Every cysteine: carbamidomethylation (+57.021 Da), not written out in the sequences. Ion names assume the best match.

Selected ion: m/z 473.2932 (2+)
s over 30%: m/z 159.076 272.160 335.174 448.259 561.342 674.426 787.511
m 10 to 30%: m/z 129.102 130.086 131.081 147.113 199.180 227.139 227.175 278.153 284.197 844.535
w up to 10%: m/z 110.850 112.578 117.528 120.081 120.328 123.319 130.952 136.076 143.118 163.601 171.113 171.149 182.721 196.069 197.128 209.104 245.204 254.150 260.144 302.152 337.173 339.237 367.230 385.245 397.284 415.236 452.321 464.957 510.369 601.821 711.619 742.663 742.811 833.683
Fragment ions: y1 +K at 147.113, y2 +M at 278.153, y3 +G at 335.174, y4 +L at 448.259, y5 +L at 561.342, y6 +L at 674.426, y7 +L at 787.511, y8 +G at 844.535, b2 +TG at 159.076, b3 +L at 272.160, b4 +L at 385.245, y1-H2O at 129.102, y1-NH3 at 130.086, y2-H2O at 260.144, b3-H2O at 254.150, b4-H2O at 367.230, a2 at 131.081, internal GL-CO at 143.118, internal GL at 171.113, internal LL-CO at 199.180, internal LL at 227.175, internal GLL at 284.197, internal LGM at 302.152, internal LLGM at 415.236
Hits:
1. TGLLLLGMK, very high, 99%
Mass error: -1.1 ppm
Taxon: Homo sapiens
Order not fixed by the main ion series: none

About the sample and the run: Sample source (organism): Homo sapiens. Fragmentation was done with HCD.